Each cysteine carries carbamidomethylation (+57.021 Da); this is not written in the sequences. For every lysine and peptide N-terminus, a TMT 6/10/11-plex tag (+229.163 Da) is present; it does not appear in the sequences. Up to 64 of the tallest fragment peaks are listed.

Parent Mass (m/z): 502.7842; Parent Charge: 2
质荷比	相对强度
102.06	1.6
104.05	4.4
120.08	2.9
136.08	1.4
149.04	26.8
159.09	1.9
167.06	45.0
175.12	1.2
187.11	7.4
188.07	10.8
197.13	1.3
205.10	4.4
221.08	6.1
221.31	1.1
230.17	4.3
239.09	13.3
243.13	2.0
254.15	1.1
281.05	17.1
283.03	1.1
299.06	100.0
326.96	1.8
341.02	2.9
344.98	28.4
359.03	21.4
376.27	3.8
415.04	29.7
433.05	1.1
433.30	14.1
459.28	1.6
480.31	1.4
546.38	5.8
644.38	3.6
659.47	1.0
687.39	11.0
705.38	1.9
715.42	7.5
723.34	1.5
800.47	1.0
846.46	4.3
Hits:
- TGALDIW (prob. 0.90)
PTMs: only the fixed ones; Mass error: -0.3 ppm; Intensity explained: 6%; Backbone bonds with an ion: 3 of 6; Measured neutral mass: 1003.554 Da; Order not shown by the fragments: T1-A3, L4-D5
Marked peaks:
Imm-W: 159.09
y1: 205.10
tag ion: 230.17
b3: 459.28
b5: 687.39
b6: 800.47

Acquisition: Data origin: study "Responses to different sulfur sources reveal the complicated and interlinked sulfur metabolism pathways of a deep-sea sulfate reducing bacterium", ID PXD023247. The sample analysed here came from Oceanidesulfovibrio marinus. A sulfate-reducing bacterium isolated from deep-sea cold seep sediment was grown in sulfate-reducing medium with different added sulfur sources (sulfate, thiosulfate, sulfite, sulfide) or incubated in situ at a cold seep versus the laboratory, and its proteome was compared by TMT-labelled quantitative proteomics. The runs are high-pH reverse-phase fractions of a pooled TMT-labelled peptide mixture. Experimental condition: run type: fraction series; strain: CS1; material: cells. Peptides were produced with trypsin as the protease. How were the spectra acquired? On Q Exactive Plus, using HCD.